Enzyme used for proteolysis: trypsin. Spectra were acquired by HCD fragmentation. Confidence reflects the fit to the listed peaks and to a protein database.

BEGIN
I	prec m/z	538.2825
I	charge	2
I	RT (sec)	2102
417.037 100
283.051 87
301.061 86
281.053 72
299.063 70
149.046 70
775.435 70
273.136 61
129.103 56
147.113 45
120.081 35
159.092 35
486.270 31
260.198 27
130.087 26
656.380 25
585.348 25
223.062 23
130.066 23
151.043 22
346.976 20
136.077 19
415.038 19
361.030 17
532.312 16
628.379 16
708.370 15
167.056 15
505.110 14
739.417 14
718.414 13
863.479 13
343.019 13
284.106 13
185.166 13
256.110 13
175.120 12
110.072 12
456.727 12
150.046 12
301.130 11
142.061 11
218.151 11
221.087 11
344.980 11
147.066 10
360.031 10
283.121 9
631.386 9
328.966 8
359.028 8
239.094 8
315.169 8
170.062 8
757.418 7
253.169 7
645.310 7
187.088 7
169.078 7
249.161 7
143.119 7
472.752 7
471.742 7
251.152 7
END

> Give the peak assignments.
147.113 -> y1 | 218.151 -> y2 | 532.312 -> y5 | 631.386 -> y6 | 718.414 -> y7 | 775.435 -> y8 | 301.130 -> b2 | 129.103 -> y1-H2O | 130.087 -> y1-NH3 | 757.418 -> y8-H2O | 472.752 -> y9-NH3 2+ | 283.121 -> b2-H2O | 284.106 -> b2-NH3 | 273.136 -> a2 | 315.169 -> internal-SNL | 159.092 -> imm W

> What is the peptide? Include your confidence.
NWGSVSNLAK, probability 99%